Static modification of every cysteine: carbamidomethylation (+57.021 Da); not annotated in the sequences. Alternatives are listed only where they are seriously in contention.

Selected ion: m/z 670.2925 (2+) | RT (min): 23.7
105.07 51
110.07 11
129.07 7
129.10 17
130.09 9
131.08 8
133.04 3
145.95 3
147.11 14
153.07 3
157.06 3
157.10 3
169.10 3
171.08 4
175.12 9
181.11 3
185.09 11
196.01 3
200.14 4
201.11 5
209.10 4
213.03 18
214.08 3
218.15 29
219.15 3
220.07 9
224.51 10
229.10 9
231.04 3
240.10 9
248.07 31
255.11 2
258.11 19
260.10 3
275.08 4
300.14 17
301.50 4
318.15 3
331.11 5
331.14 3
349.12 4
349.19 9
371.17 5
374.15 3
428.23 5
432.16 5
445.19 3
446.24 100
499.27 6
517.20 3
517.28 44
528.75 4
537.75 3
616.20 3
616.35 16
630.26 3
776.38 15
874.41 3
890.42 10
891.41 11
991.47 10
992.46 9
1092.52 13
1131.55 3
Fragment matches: 129.10: y1-H2O; 130.09: y1-NH3; 133.04: C(cam) immonium; 147.11: y1; 169.10: int. AP; 200.14: y2-H2O; 201.11: int. PM-CO; 218.15: y2; 220.07: a2; 229.10: int. PM; 248.07: b2; 260.10: int. CV; 275.08: int. NC; 300.14: int. APM; 331.11: b3-H2O; 331.14: int. CVA; 349.12: b3; 349.19: y3; 371.17: int. APMA; 374.15: int. NCV; 428.23: y4-H2O; 432.16: b4-H2O; 446.24: y4; 517.28: y5; 616.35: y6; 776.38: y7; 890.42: y8; 991.47: y9; 1092.52: y10
Proposed sequence: SCTTNCVAPMAK - 0.99
Molecular formula: C52H90N16O19S3
Calculated monoisotopic mass: 1338.5730 Da
Matched intensity: 62%
Backbone bonds with an ion: 10 of 11
Protein match: Type I glyceraldehyde-3-phosphate dehydrogenase (gap, A0ABY6I3E6)
Residues: 152-163
Precursor neutral mass: 1338.570 Da

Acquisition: The origin of the sample is Streptomyces peucetius subsp. caesius. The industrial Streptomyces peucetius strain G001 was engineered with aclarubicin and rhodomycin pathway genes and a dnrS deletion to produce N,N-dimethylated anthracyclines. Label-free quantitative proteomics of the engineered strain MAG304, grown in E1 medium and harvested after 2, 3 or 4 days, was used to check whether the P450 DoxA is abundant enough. Proteolysis was carried out with trypsin. Instrument: Q Exactive HF; fragmentation: HCD.